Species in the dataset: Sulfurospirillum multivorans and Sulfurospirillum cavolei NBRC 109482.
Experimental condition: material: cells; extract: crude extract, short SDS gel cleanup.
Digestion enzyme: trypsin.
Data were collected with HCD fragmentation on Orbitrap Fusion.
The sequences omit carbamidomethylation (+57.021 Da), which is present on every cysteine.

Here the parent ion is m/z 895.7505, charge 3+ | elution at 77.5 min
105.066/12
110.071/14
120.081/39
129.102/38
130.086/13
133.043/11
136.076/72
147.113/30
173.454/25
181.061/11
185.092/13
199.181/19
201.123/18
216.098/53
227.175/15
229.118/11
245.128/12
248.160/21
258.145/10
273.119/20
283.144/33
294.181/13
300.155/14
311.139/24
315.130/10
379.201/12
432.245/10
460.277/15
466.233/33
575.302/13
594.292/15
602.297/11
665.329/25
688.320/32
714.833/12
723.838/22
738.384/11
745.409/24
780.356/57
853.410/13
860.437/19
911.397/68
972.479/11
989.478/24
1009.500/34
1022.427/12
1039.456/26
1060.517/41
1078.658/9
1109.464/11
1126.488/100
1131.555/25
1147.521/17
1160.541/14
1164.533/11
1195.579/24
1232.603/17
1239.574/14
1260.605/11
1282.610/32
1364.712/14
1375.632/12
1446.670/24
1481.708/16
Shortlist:
* SQGMGTFHTSLIDAISQMDAQSMTK (high)
Mods: none
Chemical formula: C111H181N31O40S3
Calculated mass: 2684.2244 Da
Order not fixed by the main ion series: S1-Q2, M4-L11
What each peak is:
105.066/12 [?]
110.071/14 [imm. H]
120.081/39 [imm. F]
129.102/38 [y1-H2O]
130.086/13 [y1-NH3]
133.043/11 [?]
136.076/72 [?]
147.113/30 [y1]
173.454/25 [?]
181.061/11 [?]
185.092/13 [?]
199.181/19 [internal LI-CO]
201.123/18 [internal SL]
216.098/53 [b2]
227.175/15 [internal LI]
229.118/11 [internal ID]
245.128/12 [?]
248.160/21 [y2]
258.145/10 [?]
273.119/20 [b3]
283.144/33 [?]
294.181/13 [?]
300.155/14 [internal IDA]
311.139/24 [?]
315.130/10 [internal DAQ]
379.201/12 [y3]
432.245/10 [?]
460.277/15 [?]
466.233/33 [y4]
575.302/13 [?]
594.292/15 [y5]
602.297/11 [?]
665.329/25 [y6]
688.320/32 [b13++]
714.833/12 [b14-H2O++]
723.838/22 [b14++]
738.384/11 [?]
745.409/24 [?]
780.356/57 [y7]
853.410/13 [?]
860.437/19 [?]
911.397/68 [y8]
972.479/11 [?]
989.478/24 [?]
1009.500/34 [?]
1022.427/12 [y9-NH3]
1039.456/26 [y9]
1060.517/41 [?]
1078.658/9 [?]
1109.464/11 [y10-NH3]
1126.488/100 [y10]
1131.555/25 [?]
1147.521/17 [b11]
1160.541/14 [?]
1164.533/11 [?]
1195.579/24 [?]
1232.603/17 [a12]
1239.574/14 [y11]
1260.605/11 [b12]
1282.610/32 [?]
1364.712/14 [?]
1375.632/12 [b13]
1446.670/24 [b14]
1481.708/16 [?]